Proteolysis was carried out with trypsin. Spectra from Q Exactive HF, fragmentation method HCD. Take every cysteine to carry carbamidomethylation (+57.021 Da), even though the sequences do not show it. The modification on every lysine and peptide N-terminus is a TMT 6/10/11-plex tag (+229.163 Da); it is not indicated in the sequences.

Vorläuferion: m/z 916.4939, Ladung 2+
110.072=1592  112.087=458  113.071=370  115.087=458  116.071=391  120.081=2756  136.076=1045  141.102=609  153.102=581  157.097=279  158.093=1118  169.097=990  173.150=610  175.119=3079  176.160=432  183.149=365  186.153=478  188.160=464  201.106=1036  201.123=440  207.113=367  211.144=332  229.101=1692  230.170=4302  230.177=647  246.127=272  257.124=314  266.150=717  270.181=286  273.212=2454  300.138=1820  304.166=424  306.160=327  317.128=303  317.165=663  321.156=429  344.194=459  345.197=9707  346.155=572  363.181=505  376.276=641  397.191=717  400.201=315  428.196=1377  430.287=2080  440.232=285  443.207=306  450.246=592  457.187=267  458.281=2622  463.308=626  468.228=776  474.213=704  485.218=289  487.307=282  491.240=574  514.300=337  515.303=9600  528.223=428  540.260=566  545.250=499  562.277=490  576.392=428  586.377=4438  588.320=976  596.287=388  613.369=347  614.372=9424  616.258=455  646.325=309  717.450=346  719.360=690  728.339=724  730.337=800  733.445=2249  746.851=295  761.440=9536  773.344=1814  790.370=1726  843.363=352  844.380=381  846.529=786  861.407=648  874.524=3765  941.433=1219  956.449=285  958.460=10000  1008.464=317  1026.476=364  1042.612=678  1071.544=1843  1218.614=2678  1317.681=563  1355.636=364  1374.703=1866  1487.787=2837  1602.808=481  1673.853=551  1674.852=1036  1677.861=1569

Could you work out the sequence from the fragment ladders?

Precursor neutral mass is 1830.973 Da (m/z 916.4939, charge state 2+).

y-ion series, C-terminus onward, starting at 19.018 (water plus a proton):
y1 175.119: +156.101 = R
y2 306.160: +131.041 = M
y3 363.181: +57.021 = G
y4 491.240: +128.059 = Q
y5 562.277: +71.037 = A
y7 790.370: +228.093 = possibly D + L/I, or E + V, or M + P, or N + N (order not shown)
y8 861.407: +71.037 = A
y9 958.460: +97.053 = P
y10 1071.544: +113.084 = L/I
y11 1218.614: +147.070 = F
y12 1317.681: +99.067 = V
y13 1374.703: +57.022 = G
y14 1487.787: +113.084 = L/I
End of the y ladder to MH+: 344.19 = D with the terminal +229.16

b-ion ladder, read starting at the N-terminus, from a single proton (1.007):
b1 345.197: +344.190 = D with the terminal +229.16
b2 458.281: +113.084 = L/I
b3 515.303: +57.022 = G
b4 614.372: +99.069 = V
b5 761.440: +147.068 = F
b6 874.524: +113.084 = L/I
b8 1042.612: +168.088 = possibly A + P (order not shown)

These singly charged ions give only part of the sequence: DLGVFLPA(228.093 Da)AQGMR. L is written for L/I.

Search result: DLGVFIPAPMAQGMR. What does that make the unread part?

228.093: PM, 228.093 by calculation
Its calculated mass is 1830.969 Da, and the precursor gives 1830.973.

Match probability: 99%
What each peak is: imm R-NH3 = 112.087; imm F = 120.081; int PA-CO = 141.102; int GV = 157.097; y(1)-NH3 = 158.093; int PA = 169.097; y(1) = 175.119; int IP-CO = 183.149; int PM-CO = 201.106; int IP = 211.144; int PM = 229.101; cleaved tag = 230.170; int AQG = 257.124; int PAP = 266.150; int LGV = 270.181; int APM = 300.138; int GVF = 304.166; y(2) = 306.160; int QGM = 317.128; b(1) = 345.197; y(3)-NH3 = 346.155; y(3) = 363.181; int PAPM = 397.191; int PMAQ = 428.196; a(2) = 430.287; b(2) = 458.281; int PAPMA = 468.228; y(4)-NH3 = 474.213; int PMAQG = 485.218; a(3) = 487.307; y(4) = 491.240; b(3) = 515.303; y(5)-NH3 = 545.250; y(5) = 562.277; a(4) = 586.377; int PAPMAQ = 596.287; b(4) = 614.372; int PMAQGM = 616.258; a(5) = 733.445; b(5) = 761.440; y(7)-NH3 = 773.344; y(7) = 790.370; y(8)-NH3 = 844.380; a(6) = 846.529; y(8) = 861.407; b(6) = 874.524; y(9)-NH3 = 941.433; y(9) = 958.460; b(8) = 1042.612; y(10) = 1071.544; y(11) = 1218.614; y(12) = 1317.681; y(13) = 1374.703; y(14) = 1487.787